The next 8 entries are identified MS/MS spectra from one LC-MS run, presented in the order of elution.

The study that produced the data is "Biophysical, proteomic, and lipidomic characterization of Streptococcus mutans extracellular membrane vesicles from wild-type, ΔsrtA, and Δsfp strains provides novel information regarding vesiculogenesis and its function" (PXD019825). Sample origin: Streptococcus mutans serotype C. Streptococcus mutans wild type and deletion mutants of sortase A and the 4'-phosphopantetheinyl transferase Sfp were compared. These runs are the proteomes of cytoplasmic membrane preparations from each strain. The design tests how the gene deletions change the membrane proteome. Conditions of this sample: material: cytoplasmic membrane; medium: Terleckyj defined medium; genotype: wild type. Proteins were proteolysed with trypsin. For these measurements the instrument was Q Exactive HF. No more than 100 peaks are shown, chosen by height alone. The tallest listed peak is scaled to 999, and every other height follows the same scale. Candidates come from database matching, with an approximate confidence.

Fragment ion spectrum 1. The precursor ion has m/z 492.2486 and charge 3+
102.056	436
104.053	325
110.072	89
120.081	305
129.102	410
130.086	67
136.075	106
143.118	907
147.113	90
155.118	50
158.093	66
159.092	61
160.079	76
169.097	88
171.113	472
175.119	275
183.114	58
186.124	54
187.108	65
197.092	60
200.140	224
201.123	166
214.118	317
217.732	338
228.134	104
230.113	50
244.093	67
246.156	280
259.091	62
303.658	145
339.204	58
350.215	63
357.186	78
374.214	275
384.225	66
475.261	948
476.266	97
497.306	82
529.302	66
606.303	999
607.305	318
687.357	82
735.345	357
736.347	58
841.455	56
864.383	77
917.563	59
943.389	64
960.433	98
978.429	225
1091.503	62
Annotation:
y1 +R	175.12
y2 +A	246.16
y3 +Q	374.21
y4 +T	475.26
y5 +M	606.30
y5²⁺	303.66
y6 +E	735.35
y7 +E	864.38
y8 +N	978.43
y9 +L	1091.50
b2 +AV	171.11
b4 +VN	384.23
b5 +L	497.31
y1-NH3	158.09
y3-NH3	357.19
a2	143.12
int(VN-CO)	186.12
int(NL-CO)	200.14
int(VN)	214.12
int(NL)	228.13
int(TQ)	230.11
int(NE)	244.09
int(EE)	259.09
E immonium	102.06
M immonium	104.05
y4 M+1	476.27
y5 M+1	607.31
y6 M+1	736.35
Possible sequences:
#1 AVVNLNEEMTQAR [0.99]
Precursor mass error: -0.4 ppm
Matched intensity: 74%
From protein: Endonuclease MutS2 (mutS2, Q8DSD1)
Residues: 224-236
Neutral mass: 1473.724 Da

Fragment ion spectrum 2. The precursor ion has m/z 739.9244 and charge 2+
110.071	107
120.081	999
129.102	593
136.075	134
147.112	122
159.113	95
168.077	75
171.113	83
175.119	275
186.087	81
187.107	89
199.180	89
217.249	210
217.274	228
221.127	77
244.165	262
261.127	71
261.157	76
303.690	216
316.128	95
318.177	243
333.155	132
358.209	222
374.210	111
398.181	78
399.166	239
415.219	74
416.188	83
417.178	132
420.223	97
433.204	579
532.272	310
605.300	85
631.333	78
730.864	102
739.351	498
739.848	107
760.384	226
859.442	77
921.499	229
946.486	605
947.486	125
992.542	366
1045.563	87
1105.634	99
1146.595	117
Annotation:
y1 +K	147.11
y2 +P	244.17
y3 +N	358.21
y9	992.54
y10 +L	1105.63
b3 +LLM[Oxidation]	374.21
y1-H2O	129.10
a2	199.18
H immonium	110.07
Possible sequences:
#1 LLM[Oxidation]LAAEHILNPK [0.99]
Precursor mass error: +1.1 ppm
Matched intensity: 22%
From protein: DNA-directed RNA polymerase subunit beta' (rpoC, Q8DS47)
Residues: 472-484
Neutral mass: 1477.834 Da

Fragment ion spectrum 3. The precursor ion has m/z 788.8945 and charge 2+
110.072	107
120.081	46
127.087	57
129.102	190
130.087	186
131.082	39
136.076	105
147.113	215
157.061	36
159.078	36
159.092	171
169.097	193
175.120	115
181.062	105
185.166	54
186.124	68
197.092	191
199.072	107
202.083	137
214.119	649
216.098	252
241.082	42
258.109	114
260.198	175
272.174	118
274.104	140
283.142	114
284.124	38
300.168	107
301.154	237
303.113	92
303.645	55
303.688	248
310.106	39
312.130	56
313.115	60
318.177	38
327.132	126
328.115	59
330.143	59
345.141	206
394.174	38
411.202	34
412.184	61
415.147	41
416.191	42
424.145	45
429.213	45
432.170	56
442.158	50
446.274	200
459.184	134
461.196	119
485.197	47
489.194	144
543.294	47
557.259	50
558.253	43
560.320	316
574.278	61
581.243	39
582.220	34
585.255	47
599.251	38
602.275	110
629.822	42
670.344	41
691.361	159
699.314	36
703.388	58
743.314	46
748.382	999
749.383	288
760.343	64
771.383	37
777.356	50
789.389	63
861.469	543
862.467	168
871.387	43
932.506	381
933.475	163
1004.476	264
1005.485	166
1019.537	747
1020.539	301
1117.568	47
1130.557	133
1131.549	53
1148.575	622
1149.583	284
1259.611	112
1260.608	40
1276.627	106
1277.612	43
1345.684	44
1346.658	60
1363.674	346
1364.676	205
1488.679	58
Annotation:
y1 +K	147.11
y2 +I	260.20
y3 +W	446.27
y4 +N	560.32
y5 +M	691.36
y6 +G	748.38
y7 +L	861.47
y8 +A	932.51
y9 +S	1019.54
y10 +E	1148.58
y11 +Q	1276.63
y12 +S	1363.67
b2 +VN	214.12
b3 +S	301.15
b4 +Q	429.21
b5 +E	558.25
y1-H2O	129.10
y1-NH3	130.09
y4-NH3	543.29
y10-H2O	1130.56
y11-NH3	1259.61
y11-H2O²⁺	629.82
y12-NH3	1346.66
b2-NH3	197.09
b3-H2O	283.14
b3-NH3	284.12
b4-H2O	411.20
b4-NH3	412.18
a2	186.12
int(SA-CO)	131.08
int(SA)	159.08
int(NS)	202.08
int(SQ)	216.10
int(QE)	258.11
int(GMN)	303.11
int(NSQ-H2O)	312.13
int(SQE-H2O)	327.13
int(NSQ)	330.14
int(SQE)	345.14
int(MNW)	432.17
int(NSQE)	459.18
int(GMNW)	489.19
W immonium	159.09
y6 M+1	749.38
y7 M+1	862.47
y9 M+1	1020.54
y10 M+1	1149.58
y11-NH3 M+1	1260.61
y12 M+1	1364.68
Possible sequences:
#1 VNSQESALGMNWIK [0.99]
Precursor mass error: +1.9 ppm
Matched intensity: 72%
From protein: GTP diphosphokinase (IGS65_007020, A0AAX1K114)
Residues: 353-366
Neutral mass: 1575.774 Da

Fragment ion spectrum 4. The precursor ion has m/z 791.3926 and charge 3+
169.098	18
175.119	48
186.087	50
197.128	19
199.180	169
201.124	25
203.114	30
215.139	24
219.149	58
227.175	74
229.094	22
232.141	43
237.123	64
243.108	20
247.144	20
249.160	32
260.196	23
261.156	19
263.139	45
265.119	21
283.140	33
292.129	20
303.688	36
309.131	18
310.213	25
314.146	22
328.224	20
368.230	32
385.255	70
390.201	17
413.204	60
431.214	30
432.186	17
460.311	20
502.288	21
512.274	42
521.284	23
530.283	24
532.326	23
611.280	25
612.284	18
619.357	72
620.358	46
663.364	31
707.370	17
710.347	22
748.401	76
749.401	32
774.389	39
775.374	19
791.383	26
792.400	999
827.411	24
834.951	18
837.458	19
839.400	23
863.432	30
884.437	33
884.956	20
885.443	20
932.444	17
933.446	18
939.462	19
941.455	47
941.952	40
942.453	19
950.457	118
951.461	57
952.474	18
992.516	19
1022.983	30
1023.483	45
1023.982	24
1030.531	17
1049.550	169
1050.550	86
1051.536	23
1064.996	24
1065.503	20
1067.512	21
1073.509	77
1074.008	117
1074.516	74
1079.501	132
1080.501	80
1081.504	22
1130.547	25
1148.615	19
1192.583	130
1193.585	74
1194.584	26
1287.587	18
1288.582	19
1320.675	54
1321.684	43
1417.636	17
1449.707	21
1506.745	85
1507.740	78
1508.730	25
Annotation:
y1 +R	175.12
y3 +PI	385.26
y4 +F	532.33
y5 +S	619.36
y6 +E	748.40
y7 +D	863.43
y8 +S	950.46
y9 +E	1079.50
y10 +L	1192.58
y11 +K	1320.68
y12 +E	1449.71
y13 +G	1506.75
y14²⁺ +F	827.41
y15²⁺ +N	884.44
y16²⁺ +N	941.46
y17²⁺ +Y	1022.98
y18²⁺ +T	1073.51
b2 +IL	227.18
b3 +T	328.22
y3-NH3	368.23
y8-H2O	932.44
y18-NH3²⁺	1065.00
b3-H2O	310.21
a2	199.18
int(LT-H2O)	197.13
int(LT)	215.14
int(NN)	229.09
int(TY-CO)	237.12
int(TY)	265.12
y5 M+1	620.36
y6 M+1	749.40
y8-H2O M+1	933.45
y16²⁺ M+1	941.95
y16²⁺ M+2	942.45
y8 M+1	951.46
y17²⁺ M+1	1023.48
y17²⁺ M+2	1023.98
y18-NH3²⁺ M+1	1065.50
y18²⁺ M+1	1074.01
y18²⁺ M+2	1074.52
y9 M+1	1080.50
y9 M+2	1081.50
y10 M+1	1193.59
y10 M+2	1194.58
y11 M+1	1321.68
y13 M+1	1507.74
Possible sequences:
#1 ILTYNNFGEKLESDESFPIR [0.90]
Precursor mass error: -5.7 ppm
Matched intensity: 48%
From protein: DUF4071 domain-containing protein (SMU_606, Q8DV93)
Residues: 120-139
Neutral mass: 2371.156 Da
Looks chimeric with: AGGQYQVVIGNHVPDVYDTVLK (3+), giving b3 186.09, y2 260.20, b4 314.15, y4 460.31, y9 1049.55, y10 1148.62

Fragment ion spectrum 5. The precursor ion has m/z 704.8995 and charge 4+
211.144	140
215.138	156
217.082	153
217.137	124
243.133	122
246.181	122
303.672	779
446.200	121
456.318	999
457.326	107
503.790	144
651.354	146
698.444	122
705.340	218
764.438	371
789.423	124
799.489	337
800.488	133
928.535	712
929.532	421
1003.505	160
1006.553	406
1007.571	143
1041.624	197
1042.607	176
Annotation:
y2 +VK	246.18
y4 +PL	456.32
y6 +LE	698.44
y7 +T	799.49
y8 +E	928.54
y9 +I	1041.62
b6	651.35
b7 +I	764.44
b9 +IE	1006.55
b9²⁺	503.79
int(PL)	211.14
int(IT)	215.14
int(TD)	217.08
int(IE)	243.13
y4 M+1	457.33
y7 M+1	800.49
y8 M+1	929.53
Possible sequences:
#1 KHANLSIIEITDVNNLIETLEPLVK [0.90]
Precursor mass error: -0.2 ppm
Matched intensity: 72%
From protein: Flavoprotein involved in panthothenate metabolism (SMU_1074, Q8DU74)
Residues: 56-80
Neutral mass: 2815.569 Da

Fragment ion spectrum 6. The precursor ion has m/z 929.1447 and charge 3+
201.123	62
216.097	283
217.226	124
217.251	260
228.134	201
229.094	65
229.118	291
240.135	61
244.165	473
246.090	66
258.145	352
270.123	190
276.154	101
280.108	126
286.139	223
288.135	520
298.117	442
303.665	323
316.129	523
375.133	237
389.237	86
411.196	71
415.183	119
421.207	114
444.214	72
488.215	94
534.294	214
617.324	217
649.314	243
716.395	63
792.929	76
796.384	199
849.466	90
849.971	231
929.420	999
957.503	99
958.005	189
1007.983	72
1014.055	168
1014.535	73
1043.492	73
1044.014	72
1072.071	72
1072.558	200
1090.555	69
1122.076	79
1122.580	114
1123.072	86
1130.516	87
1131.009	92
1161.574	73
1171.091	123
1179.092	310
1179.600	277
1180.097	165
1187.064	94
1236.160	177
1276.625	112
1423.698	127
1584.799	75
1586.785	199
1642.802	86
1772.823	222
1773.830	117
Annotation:
y2 +EK	276.15
y3 +I	389.24
y5 +NN	617.32
y6 +V	716.40
y13²⁺	792.93
y14²⁺ +L	849.47
y16²⁺ +TD	957.50
y17²⁺ +L	1014.06
y19²⁺ +TD	1122.08
y20²⁺ +N	1179.09
b2 +EW	316.13
y2-H2O	258.15
b2-H2O	298.12
b3-H2O	411.20
a2	288.14
int(DLG)	286.14
y16²⁺ M+1	958.01
y19²⁺ M+1	1122.58
y19²⁺ M+2	1123.07
y20²⁺ M+1	1179.60
y20²⁺ M+2	1180.10
Possible sequences:
#1 EWINTDLTDLGQIRDWLVNNIEK [0.99]
Precursor mass error: +1.4 ppm
Matched intensity: 37%
From protein: protein-serine/threonine phosphatase (IGS65_005505, A0AAX1K4X2)
Residues: 58-80
Neutral mass: 2784.412 Da

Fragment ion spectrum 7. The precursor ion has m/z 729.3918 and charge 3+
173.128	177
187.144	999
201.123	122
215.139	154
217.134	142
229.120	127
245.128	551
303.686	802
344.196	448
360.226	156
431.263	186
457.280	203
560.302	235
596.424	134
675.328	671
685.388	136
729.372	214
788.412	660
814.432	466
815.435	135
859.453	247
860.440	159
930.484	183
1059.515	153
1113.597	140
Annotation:
y3 +NVK	360.23
y4 +A	431.26
y5 +E	560.30
y6 +D	675.33
y7 +L	788.41
y8 +A	859.45
y9 +A	930.48
y10 +E	1059.52
b2 +TI	215.14
a2	187.14
int(LD-CO)	201.12
int(PF-CO)	217.13
int(LD)	229.12
int(PF)	245.13
int(PFV)	344.20
int(IPFV)	457.28
int(PFVILD)	685.39
Possible sequences:
#1 TIPFVILDEVEAALDEANVK [0.90]
Precursor mass error: +0.8 ppm
Matched intensity: 71%
From protein: Chromosome partition protein Smc (smc, A0AAX1K2Y6)
Residues: 1103-1122
Neutral mass: 2185.154 Da

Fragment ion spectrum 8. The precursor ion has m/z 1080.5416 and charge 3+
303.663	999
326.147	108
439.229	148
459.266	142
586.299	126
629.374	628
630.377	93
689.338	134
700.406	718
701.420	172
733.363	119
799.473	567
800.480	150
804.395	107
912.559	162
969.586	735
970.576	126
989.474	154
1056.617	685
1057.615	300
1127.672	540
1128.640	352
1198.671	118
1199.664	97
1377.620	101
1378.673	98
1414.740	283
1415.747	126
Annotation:
y4	459.27
y6 +GI	629.37
y7 +A	700.41
y8 +V	799.47
y9 +L	912.56
y10 +G	969.59
y11 +S	1056.62
y12 +A	1127.67
y13 +A	1198.67
y15 +ES	1414.74
b3 +NPN	326.15
b4 +L	439.23
b5 +F	586.30
b6 +F	733.36
b7 +A	804.40
b9 +GQ	989.47
y6 M+1	630.38
y8 M+1	800.48
y11 M+1	1057.62
y13 M+1	1199.66
y15 M+1	1415.75
Possible sequences:
#1 NPNLFFAGQMTGVEGYVESAASGLVAGINAVR [0.99]
Precursor mass error: -1.6 ppm
Matched intensity: 75%
From protein: Methylenetetrahydrofolate--tRNA-(uracil-5-)-methyltransferase TrmFO (trmFO, P05428)
Residues: 340-371
Neutral mass: 3238.603 Da